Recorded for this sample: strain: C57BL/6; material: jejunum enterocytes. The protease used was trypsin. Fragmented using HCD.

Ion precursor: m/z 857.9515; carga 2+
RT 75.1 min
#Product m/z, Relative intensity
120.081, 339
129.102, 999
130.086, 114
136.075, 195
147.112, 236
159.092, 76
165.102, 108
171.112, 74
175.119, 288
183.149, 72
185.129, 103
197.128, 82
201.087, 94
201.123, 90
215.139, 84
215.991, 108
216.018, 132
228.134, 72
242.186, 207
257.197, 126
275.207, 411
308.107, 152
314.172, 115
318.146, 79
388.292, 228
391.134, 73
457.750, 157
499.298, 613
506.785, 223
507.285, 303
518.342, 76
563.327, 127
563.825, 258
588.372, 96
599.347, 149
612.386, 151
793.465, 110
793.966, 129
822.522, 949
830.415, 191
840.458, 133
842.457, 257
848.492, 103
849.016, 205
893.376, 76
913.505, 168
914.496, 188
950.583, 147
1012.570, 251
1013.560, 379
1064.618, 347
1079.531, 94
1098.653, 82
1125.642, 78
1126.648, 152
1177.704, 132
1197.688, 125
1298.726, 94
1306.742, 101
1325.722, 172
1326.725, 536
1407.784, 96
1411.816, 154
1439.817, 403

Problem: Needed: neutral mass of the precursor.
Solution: Applying (m/z − 1.00728) × 2 yields 1713.888 Da.

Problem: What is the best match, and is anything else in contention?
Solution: {"FC[Carbamidomethyl]TELNQPILPNIR": 0.99}

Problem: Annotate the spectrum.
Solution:
m/z 120.081: immonium F
m/z 175.119: y1
m/z 308.107: b2
m/z 499.298: y4
m/z 612.386: y5
m/z 822.522: y7
m/z 893.376: b7
m/z 950.583: y8
m/z 1064.618: y9
m/z 1177.704: y10
m/z 1306.742: y11
m/z 1407.784: y12

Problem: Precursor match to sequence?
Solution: The m/z calculates to 857.9509, so the error is +0.7 ppm.

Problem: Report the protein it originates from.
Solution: Endonuclease/exonuclease/phosphatase family domain-containing protein 1 (Eepd1, Q3TGW2), residues 311 to 324.